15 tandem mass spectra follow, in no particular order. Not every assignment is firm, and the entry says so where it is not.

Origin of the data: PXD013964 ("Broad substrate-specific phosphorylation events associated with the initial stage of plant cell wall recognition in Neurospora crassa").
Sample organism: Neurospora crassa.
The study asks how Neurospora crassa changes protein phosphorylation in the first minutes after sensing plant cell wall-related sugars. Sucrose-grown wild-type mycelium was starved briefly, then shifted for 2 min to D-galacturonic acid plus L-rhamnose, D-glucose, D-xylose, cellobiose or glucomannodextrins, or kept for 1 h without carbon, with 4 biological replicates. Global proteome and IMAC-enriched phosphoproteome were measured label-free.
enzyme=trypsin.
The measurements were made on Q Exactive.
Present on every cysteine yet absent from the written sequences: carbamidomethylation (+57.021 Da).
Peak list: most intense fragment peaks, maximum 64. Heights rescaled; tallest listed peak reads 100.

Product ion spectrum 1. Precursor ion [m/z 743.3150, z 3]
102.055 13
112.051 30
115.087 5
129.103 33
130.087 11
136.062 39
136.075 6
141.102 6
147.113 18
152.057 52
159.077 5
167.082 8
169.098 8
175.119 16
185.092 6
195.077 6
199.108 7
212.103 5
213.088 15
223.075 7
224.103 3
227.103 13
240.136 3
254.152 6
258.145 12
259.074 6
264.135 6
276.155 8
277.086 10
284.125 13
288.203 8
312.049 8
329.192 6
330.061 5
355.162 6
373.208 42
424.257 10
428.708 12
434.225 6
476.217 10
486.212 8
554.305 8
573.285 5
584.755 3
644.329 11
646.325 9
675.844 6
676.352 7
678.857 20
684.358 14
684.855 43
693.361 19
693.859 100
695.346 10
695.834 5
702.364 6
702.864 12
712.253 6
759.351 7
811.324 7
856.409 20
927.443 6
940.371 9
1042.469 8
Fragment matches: [(102.055, "E immonium"), (129.103, "y1-H2O"), (130.087, "y1-NH3"), (147.113, "y1"), (258.145, "y2-H2O"), (276.155, "y2"), (284.125, "internal DAP"), (355.162, "internal APDA"), (373.208, "y3"), (428.708, "y8++"), (573.285, "y5"), (644.329, "y6"), (712.253, "b6"), (759.351, "y7"), (811.324, "b7"), (856.409, "y8"), (927.443, "y9"), (940.371, "b8"), (1042.469, "y10")]
Candidate: KATS[+79.9663]EDVEM[+15.9949]VDAPDAAEPEK
Posterior probability: 0.60
Alternative assignments: KAT[+79.9663]SEDVEM[+15.9949]VDAPDAAEPEK (confidence 0.35)
Too few site-determining ions to place the modification firmly.

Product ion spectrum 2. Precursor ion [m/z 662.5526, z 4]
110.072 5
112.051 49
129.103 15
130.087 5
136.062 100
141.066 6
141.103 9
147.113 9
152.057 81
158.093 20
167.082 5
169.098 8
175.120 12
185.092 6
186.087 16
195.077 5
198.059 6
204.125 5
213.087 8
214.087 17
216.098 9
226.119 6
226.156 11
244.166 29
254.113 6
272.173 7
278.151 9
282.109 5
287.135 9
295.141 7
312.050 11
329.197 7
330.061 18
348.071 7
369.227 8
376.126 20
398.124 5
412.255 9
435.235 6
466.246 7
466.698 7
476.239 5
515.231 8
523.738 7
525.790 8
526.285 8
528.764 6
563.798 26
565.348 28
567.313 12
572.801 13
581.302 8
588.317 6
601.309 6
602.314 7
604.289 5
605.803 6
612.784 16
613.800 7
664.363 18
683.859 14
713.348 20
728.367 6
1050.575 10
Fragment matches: [(129.103, "y1-H2O"), (130.087, "y1-NH3"), (147.113, "y1"), (158.093, "a2"), (186.087, "b2"), (226.156, "y2-H2O"), (244.166, "y2"), (287.135, "b3"), (412.255, "y4"), (525.790, "y10++"), (567.313, "y11-H3PO4++"), (664.363, "y13-H3PO4++"), (713.348, "y13++"), (1050.575, "y10")]
Candidate: NATSS[+79.9663]PQVTNAAPPT[+79.9663]PNQGNKPAPK
Posterior probability: 0.65
Alternative assignments: NATS[+79.9663]SPQVTNAAPPT[+79.9663]PNQGNKPAPK (confidence 0.10); NATSSPQVT[+79.9663]NAAPPT[+79.9663]PNQGNKPAPK (confidence 0.10)
Too few site-determining ions to place the modification firmly.

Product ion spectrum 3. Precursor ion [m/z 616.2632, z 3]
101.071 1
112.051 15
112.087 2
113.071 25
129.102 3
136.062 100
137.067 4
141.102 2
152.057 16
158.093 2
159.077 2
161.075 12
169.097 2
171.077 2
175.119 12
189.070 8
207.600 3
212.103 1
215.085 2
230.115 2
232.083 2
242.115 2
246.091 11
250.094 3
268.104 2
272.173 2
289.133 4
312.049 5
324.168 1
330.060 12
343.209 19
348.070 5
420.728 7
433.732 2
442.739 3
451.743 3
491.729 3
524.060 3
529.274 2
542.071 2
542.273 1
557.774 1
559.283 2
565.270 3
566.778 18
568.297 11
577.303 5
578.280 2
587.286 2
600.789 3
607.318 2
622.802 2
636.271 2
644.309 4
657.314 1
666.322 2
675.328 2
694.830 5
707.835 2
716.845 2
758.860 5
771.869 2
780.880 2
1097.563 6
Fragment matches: [(112.087, "R-NH3 immonium"), (158.093, "y1-NH3"), (161.075, "a2"), (175.119, "y1"), (189.070, "b2"), (212.103, "internal GAT-H2O"), (230.115, "internal GAT"), (246.091, "b3"), (343.209, "y3"), (442.739, "y9-H3PO4++"), (491.729, "y9++"), (587.286, "y12-H3PO4++"), (622.802, "y13-H3PO4++"), (636.271, "y12++"), (666.322, "y14-H3PO4++"), (716.845, "y15-H3PO4++"), (780.880, "y17-H3PO4++")]
Candidate: GMGATSASSDGSGRTT[+79.9663]PAR
Posterior probability: 0.60
Alternative assignments: GMGATSASSDGS[+79.9663]GRTTPAR (confidence 0.20); GMGATSASSDGSGRT[+79.9663]TPAR (confidence 0.10)
Too few site-determining ions to place the modification firmly.

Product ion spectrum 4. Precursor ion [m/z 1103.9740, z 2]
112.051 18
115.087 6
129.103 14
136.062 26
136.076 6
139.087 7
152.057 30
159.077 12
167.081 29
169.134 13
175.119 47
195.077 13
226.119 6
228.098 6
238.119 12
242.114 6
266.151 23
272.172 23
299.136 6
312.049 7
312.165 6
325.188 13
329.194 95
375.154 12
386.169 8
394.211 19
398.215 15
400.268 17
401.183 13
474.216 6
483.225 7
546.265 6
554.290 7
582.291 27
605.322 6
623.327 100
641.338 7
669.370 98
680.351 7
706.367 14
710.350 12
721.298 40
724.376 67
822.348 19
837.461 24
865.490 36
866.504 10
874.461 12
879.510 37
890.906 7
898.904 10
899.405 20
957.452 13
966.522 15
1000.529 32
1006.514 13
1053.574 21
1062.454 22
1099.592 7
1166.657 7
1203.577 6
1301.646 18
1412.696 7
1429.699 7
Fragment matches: [(136.076, "Y immonium"), (159.077, "internal TG"), (175.119, "y1"), (226.119, "internal PQ"), (228.098, "b3-H2O"), (299.136, "b4-H2O"), (312.165, "y3-NH3"), (325.188, "internal PVQ"), (329.194, "y3"), (386.169, "b5-H3PO4"), (398.215, "y4-H3PO4"), (483.225, "b6-H3PO4"), (582.291, "b7-H3PO4"), (623.327, "y6-H3PO4"), (710.350, "b8-H3PO4"), (721.298, "y6"), (724.376, "y7-H3PO4"), (822.348, "y7"), (837.461, "y8-H3PO4"), (1000.529, "y9-H3PO4"), (1099.592, "y10-H3PO4"), (1301.646, "y12-H3PO4"), (1429.699, "y13-H3PO4")]
Candidate: STGAS[+79.9663]PVQSDVYITPQS[+79.9663]PGR
Posterior probability: 0.50
Alternative assignments: S[+79.9663]TGASPVQSDVYITPQS[+79.9663]PGR (confidence 0.45)
Too few site-determining ions to place the modification firmly.

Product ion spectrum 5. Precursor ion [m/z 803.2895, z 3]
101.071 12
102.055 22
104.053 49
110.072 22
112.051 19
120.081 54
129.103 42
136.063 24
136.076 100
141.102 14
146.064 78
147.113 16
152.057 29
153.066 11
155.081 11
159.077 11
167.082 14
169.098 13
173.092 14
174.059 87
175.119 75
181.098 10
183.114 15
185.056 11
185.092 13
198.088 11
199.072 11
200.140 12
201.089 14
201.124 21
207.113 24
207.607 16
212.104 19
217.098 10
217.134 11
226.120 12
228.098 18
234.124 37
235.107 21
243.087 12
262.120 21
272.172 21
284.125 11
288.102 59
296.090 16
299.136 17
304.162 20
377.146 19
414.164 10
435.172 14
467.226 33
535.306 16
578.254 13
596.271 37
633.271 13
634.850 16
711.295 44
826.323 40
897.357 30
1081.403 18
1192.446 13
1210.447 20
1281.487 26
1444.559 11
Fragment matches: [(102.055, "E immonium"), (104.053, "M immonium"), (120.081, "F immonium"), (136.076, "Y immonium"), (146.064, "a1"), (155.081, "internal TA-H2O"), (159.077, "internal GT"), (173.092, "internal TA"), (174.059, "b1"), (175.119, "y1"), (201.089, "internal AE"), (207.113, "internal AY-CO"), (234.124, "internal NF-CO"), (235.107, "internal AY"), (262.120, "internal NF"), (288.102, "b2"), (304.162, "y2"), (377.146, "internal NFD"), (435.172, "b3"), (467.226, "y3"), (578.254, "y4-H2O"), (596.271, "y4"), (711.295, "y5"), (826.323, "y6"), (897.357, "y7"), (1081.403, "y9-H3PO4"), (1210.447, "y10-H3PO4"), (1281.487, "y11-H3PO4"), (1444.559, "y12-H3PO4")]
Candidate: [+42.0106]-MNFDSGTAYAES[+79.9663]DADDEYER
Posterior probability: 0.98
Alternative assignments: none found
Mass error: -0.2 ppm

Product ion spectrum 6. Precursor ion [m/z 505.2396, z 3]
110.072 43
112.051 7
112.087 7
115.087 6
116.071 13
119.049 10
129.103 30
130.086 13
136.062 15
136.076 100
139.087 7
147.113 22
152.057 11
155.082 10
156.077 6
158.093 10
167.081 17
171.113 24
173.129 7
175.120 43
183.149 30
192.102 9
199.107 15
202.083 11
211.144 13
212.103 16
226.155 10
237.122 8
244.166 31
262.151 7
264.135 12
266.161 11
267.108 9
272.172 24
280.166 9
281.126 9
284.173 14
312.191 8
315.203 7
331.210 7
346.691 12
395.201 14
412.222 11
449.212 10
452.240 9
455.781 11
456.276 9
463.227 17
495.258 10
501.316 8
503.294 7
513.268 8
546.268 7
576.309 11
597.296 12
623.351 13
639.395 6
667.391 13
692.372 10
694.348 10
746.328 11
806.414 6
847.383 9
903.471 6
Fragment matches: [(110.072, "H immonium"), (129.103, "y1-H2O"), (130.086, "y1-NH3"), (147.113, "y1"), (171.113, "a2"), (199.107, "b2"), (266.161, "y2-H2O"), (284.173, "y2"), (312.191, "b3"), (346.691, "y6-H3PO4++"), (395.201, "y3-H2O"), (412.222, "internal PLSN"), (452.240, "y8-H3PO4++"), (495.258, "b5-H2O"), (513.268, "b5"), (623.351, "y5"), (692.372, "y6-H3PO4"), (806.414, "y7-H3PO4"), (903.471, "y8-H3PO4")]
Candidate: TPLSNPNS[+79.9663]PIEHK
Posterior probability: 0.99
Alternative assignments: none found
Mass error: -0.3 ppm

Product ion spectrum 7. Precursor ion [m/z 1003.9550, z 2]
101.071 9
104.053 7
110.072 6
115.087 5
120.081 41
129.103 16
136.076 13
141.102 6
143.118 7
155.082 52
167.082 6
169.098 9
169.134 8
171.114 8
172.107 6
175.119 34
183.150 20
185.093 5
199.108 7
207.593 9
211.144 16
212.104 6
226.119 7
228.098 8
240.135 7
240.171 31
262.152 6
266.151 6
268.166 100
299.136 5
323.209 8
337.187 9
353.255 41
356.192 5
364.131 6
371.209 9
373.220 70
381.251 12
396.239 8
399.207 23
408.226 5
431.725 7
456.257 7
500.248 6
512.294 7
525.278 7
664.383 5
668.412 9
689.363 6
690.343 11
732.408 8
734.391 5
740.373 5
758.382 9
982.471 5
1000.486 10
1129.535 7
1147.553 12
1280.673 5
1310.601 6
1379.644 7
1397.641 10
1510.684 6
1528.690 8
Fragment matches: [(101.071, "Q immonium"), (104.053, "M immonium"), (120.081, "F immonium"), (136.076, "Y immonium"), (143.118, "internal GI-CO"), (155.082, "internal PG"), (171.114, "internal GI"), (175.119, "y1"), (183.150, "a2"), (199.108, "internal TP"), (211.144, "b2"), (240.171, "a3"), (268.166, "b3"), (353.255, "a4"), (356.192, "y3-NH3"), (373.220, "y3"), (381.251, "b4"), (399.207, "internal PGIM"), (456.257, "y4-H2O"), (512.294, "b5"), (689.363, "y7"), (758.382, "y8-H3PO4"), (1000.486, "y10-H3PO4"), (1147.553, "y11-H3PO4"), (1310.601, "y12-H3PO4"), (1397.641, "y13-H3PO4"), (1528.690, "y14-H3PO4")]
Candidate: LPGIMSYFNQS[+79.9663]GASTPTR
Posterior probability: 0.65
Alternative assignments: LPGIMSYFNQSGAST[+79.9663]PTR (confidence 0.30)
Too few site-determining ions to place the modification firmly.

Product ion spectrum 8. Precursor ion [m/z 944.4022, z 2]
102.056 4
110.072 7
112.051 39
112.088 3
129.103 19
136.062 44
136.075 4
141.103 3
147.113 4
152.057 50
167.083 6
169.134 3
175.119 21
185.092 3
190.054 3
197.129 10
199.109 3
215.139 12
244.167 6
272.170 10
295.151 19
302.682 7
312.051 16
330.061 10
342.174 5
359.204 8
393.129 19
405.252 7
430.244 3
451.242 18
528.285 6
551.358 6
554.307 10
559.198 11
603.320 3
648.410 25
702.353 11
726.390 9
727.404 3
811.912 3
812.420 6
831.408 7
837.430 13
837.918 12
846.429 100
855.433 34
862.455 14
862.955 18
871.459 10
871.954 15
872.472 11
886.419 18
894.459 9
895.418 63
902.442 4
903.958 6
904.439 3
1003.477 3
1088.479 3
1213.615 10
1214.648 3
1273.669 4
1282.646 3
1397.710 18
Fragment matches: [(102.056, "E immonium"), (112.088, "R-NH3 immonium"), (175.119, "y1"), (342.174, "y3-NH3"), (359.204, "y3"), (393.129, "b3-H3PO4"), (430.244, "y4"), (702.353, "y8"), (811.912, "y17-H3PO4++"), (812.420, "y17-H3PO4++ isotope"), (831.408, "y9"), (895.418, "parent-H3PO4++"), (902.442, "y10"), (1003.477, "y11"), (1088.479, "b10-H3PO4"), (1213.615, "y13"), (1282.646, "y14-H2O"), (1397.710, "y15")]
Candidate: S[+79.9663]RS[+79.9663]PSPLTAEGGSAAPSR
Posterior probability: 0.98
Alternative assignments: none found
Mass error: -1.4 ppm

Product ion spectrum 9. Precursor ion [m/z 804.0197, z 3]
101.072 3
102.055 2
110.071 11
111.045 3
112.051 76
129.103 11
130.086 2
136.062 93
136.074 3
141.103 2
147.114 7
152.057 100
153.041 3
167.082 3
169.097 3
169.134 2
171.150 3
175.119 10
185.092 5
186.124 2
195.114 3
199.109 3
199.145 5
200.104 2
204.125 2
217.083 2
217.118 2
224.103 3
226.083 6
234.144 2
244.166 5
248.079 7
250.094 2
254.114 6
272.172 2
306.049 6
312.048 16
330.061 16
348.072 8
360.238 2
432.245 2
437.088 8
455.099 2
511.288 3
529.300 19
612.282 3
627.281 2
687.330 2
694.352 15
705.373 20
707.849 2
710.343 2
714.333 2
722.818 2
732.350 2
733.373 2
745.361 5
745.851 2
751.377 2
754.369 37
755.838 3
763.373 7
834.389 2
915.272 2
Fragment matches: [(110.071, "H immonium"), (129.103, "y1-H2O"), (130.086, "y1-NH3"), (147.114, "y1"), (167.082, "b2-H2O"), (185.092, "b2"), (217.118, "y2-NH3"), (234.144, "y2"), (254.114, "b3-H3PO4"), (432.245, "y4"), (511.288, "y5-H2O"), (529.300, "y5")]
Candidate: SPS[+79.9663]PVRSPVSSSGGHNTS[+79.9663]PPTSK
Posterior probability: 0.30
Alternative assignments: SPSPVRSPVSSSGGHNT[+79.9663]S[+79.9663]PPTSK (confidence 0.10); SPSPVRS[+79.9663]PVSSSGGHNTS[+79.9663]PPTSK (confidence 0.05); S[+79.9663]PSPVRSPVSSSGGHNTS[+79.9663]PPTSK (confidence 0.05)
Too few site-determining ions to place the modification firmly.

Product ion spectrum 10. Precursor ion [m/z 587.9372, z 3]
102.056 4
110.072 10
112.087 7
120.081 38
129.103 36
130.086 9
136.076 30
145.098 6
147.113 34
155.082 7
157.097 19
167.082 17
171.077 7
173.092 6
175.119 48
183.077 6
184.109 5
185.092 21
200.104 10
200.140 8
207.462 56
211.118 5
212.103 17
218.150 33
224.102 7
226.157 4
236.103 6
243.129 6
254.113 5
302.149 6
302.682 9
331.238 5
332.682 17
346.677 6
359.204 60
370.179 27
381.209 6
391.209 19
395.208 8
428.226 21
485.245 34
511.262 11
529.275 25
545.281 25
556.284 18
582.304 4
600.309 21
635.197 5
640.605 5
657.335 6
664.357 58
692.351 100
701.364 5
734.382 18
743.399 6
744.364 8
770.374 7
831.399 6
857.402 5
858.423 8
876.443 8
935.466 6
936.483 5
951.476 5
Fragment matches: [(112.087, "R-NH3 immonium"), (120.081, "F immonium"), (136.076, "Y immonium"), (145.098, "internal TA-CO"), (155.082, "internal PG"), (157.097, "internal PS-CO"), (167.082, "internal PS-H2O"), (173.092, "internal TA"), (175.119, "y1"), (185.092, "internal PS"), (302.149, "internal PGF"), (346.677, "b6++"), (359.204, "y3"), (391.209, "b3"), (395.208, "b7++"), (428.226, "y4-H3PO4"), (529.275, "y5-H3PO4"), (545.281, "b5"), (600.309, "y6-H3PO4"), (664.357, "a6"), (692.351, "b6"), (701.364, "y7-H3PO4"), (858.423, "b8-H2O"), (876.443, "b8")]
Candidate: YARPGFPSSTATS[+79.9663]PSR
Posterior probability: 0.95
Alternative assignments: none found
Mass error: +0.8 ppm

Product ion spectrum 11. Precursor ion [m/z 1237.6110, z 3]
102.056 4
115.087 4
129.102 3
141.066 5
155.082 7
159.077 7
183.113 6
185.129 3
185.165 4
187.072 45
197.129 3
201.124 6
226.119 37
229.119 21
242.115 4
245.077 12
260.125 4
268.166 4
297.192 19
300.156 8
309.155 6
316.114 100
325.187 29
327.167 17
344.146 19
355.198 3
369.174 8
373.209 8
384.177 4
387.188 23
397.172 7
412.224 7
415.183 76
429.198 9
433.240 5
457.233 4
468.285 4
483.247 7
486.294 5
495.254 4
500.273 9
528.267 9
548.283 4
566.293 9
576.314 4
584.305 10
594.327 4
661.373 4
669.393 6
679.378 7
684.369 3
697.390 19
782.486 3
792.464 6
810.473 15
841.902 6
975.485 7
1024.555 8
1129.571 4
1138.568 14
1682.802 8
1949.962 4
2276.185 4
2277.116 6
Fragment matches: [(102.056, "E immonium"), (129.102, "y1-H2O"), (155.082, "internal PG"), (159.077, "a2"), (185.129, "internal AL"), (187.072, "b2"), (197.129, "internal PV"), (201.124, "internal EV-CO"), (226.119, "internal PQ"), (229.119, "internal EV"), (242.115, "internal STA-H2O"), (245.077, "internal DE"), (260.125, "internal STA"), (268.166, "internal IPG"), (309.155, "internal PQT-H2O"), (316.114, "b3"), (325.187, "internal PGAV"), (327.167, "internal PQT"), (344.146, "internal DEV"), (373.209, "internal STAL"), (387.188, "a4"), (397.172, "b4-H2O"), (415.183, "b4"), (433.240, "y4"), (457.233, "internal DEVI"), (500.273, "a5"), (528.267, "b5"), (594.327, "internal PQTPVA"), (684.369, "y7-H3PO4"), (841.902, "y16-H3PO4++"), (975.485, "y19-H3PO4++"), (1024.555, "y10-H3PO4"), (1138.568, "y22-H3PO4++"), (1682.802, "y16-H3PO4"), (1949.962, "y19-H3PO4")]
Candidate: ADEVIPGAVSTALLPQTPVAPESESEPSRPAT[+79.9663]ATNK
Posterior probability: 0.45
Alternative assignments: ADEVIPGAVSTALLPQTPVAPESESEPS[+79.9663]RPATATNK (confidence 0.30); ADEVIPGAVSTALLPQTPVAPESES[+79.9663]EPSRPATATNK (confidence 0.10)
Too few site-determining ions to place the modification firmly.

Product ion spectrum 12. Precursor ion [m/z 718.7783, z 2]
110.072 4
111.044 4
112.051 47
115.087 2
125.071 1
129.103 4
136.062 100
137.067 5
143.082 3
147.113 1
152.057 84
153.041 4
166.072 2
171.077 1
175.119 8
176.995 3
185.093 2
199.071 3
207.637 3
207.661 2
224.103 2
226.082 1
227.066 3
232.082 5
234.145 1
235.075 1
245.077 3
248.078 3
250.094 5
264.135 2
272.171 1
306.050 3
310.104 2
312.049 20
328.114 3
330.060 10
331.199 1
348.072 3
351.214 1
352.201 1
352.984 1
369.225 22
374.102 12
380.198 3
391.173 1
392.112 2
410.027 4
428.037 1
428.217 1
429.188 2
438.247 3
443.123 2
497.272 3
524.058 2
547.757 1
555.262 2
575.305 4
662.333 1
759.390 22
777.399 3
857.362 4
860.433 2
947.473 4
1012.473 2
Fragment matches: [(110.072, "H immonium"), (175.119, "y1"), (227.066, "b2-H2O"), (245.077, "b2"), (272.171, "y2"), (328.114, "b3-CH4SO"), (351.214, "y3-H2O"), (352.201, "y3-NH3"), (369.225, "y3"), (374.102, "b3-H2O"), (380.198, "y7-H3PO4++"), (392.112, "b3"), (429.188, "y7++"), (438.247, "y4-H3PO4"), (547.757, "y10-H3PO4++"), (575.305, "y5-H3PO4"), (662.333, "y6-H3PO4"), (759.390, "y7-H3PO4"), (857.362, "y7"), (860.433, "y8-H3PO4"), (947.473, "y9-H3PO4")]
Candidate: EDM[+15.9949]STPSHS[+79.9663]PPR
Posterior probability: 0.95
Alternative assignments: none found
Mass error: -1.3 ppm

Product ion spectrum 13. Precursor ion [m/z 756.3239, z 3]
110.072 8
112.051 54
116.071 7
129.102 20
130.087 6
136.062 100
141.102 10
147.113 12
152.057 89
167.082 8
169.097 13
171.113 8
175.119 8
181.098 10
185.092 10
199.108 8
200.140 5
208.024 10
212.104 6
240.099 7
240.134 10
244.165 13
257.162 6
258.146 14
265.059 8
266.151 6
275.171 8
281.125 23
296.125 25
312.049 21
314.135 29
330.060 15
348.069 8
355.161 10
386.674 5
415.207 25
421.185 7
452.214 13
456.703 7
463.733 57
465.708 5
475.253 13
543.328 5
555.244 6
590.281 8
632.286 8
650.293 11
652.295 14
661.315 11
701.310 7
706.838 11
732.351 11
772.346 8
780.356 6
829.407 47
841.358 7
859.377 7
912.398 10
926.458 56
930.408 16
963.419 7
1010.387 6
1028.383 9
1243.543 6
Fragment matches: [(110.072, "H immonium"), (129.102, "y1-H2O"), (130.087, "y1-NH3"), (147.113, "y1"), (167.082, "b2-H3PO4"), (240.134, "internal PAA"), (257.162, "y2-H2O"), (258.146, "y2-NH3"), (265.059, "b2"), (266.151, "internal PPA"), (275.171, "y2"), (281.125, "b3-H3PO4"), (296.125, "internal PTD-H2O"), (314.135, "internal PTD"), (355.161, "internal PAAD"), (386.674, "b8-H3PO4++"), (415.207, "y8++"), (421.185, "internal PEHG"), (452.214, "internal PPAAD"), (463.733, "y9++"), (465.708, "b10-H3PO4++"), (475.253, "y4"), (555.244, "internal PAADAE"), (590.281, "y5"), (661.315, "y6"), (732.351, "y7"), (829.407, "y8"), (859.377, "b9-H3PO4"), (926.458, "y9"), (930.408, "b10-H3PO4"), (1028.383, "b10"), (1243.543, "b13-H3PO4")]
Candidate: S[+79.9663]PNPEHGASAPTDPPAADAEQK
Posterior probability: 0.99
Alternative assignments: none found
Mass error: -1.8 ppm

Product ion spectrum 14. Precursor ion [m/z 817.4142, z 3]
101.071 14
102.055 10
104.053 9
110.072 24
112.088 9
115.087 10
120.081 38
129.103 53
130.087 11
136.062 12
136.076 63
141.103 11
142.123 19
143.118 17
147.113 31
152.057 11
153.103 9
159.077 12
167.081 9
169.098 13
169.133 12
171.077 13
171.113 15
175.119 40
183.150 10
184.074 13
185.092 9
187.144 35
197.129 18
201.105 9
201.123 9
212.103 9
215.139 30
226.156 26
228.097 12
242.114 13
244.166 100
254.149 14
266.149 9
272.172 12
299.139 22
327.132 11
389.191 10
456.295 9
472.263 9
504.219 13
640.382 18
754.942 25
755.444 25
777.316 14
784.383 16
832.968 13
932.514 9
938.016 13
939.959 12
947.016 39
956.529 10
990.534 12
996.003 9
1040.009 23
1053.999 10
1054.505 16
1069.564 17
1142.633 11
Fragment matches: [(104.053, "M immonium"), (112.088, "R-NH3 immonium"), (136.076, "Y immonium"), (159.077, "internal TG"), (167.081, "internal SP-H2O"), (175.119, "y1"), (185.092, "internal SP"), (187.144, "a2"), (197.129, "b2-H2O"), (215.139, "b2"), (226.156, "internal KP"), (244.166, "a3"), (254.149, "b3-H2O"), (456.295, "y4"), (640.382, "y6"), (754.942, "y14++"), (755.444, "y14++ isotope"), (832.968, "y16-H3PO4++"), (947.016, "y18-H3PO4++"), (990.534, "y19-H3PO4++"), (996.003, "y18++"), (1069.564, "y21-H3PO4++"), (1142.633, "y11")]
Candidate: LTGTSPMSS[+79.9663]PIRPGYGKPSPLAR
Posterior probability: 0.70
Alternative assignments: LTGTSPMS[+79.9663]SPIRPGYGKPSPLAR (confidence 0.15)
Too few site-determining ions to place the modification firmly.

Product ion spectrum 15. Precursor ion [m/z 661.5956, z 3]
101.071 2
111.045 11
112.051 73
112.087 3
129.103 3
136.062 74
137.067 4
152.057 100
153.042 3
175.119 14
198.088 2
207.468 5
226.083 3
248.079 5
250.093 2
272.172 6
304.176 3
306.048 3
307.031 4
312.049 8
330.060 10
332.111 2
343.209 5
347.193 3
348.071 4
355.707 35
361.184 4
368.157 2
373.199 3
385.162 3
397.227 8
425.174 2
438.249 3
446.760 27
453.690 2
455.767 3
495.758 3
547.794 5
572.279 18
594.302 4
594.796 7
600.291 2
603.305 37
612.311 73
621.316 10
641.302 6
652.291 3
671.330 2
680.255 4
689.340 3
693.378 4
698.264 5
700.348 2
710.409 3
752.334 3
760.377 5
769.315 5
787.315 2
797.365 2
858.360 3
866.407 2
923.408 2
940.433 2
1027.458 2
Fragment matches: [(101.071, "Q immonium"), (112.087, "R-NH3 immonium"), (175.119, "y1"), (304.176, "b2"), (361.184, "y3"), (373.199, "b3-H3PO4"), (572.279, "y5"), (641.302, "y6-H3PO4"), (689.340, "b7-H3PO4"), (698.264, "b6-H2O"), (760.377, "b8-H3PO4"), (787.315, "b7"), (858.360, "b8"), (940.433, "y9-H3PO4"), (1027.458, "y10-H3PO4")]
Candidate: RFS[+79.9663]GSTAASGNQS[+79.9663]PNGER
Posterior probability: 0.65
Alternative assignments: RFSGS[+79.9663]TAASGNQS[+79.9663]PNGER (confidence 0.20)
Too few site-determining ions to place the modification firmly.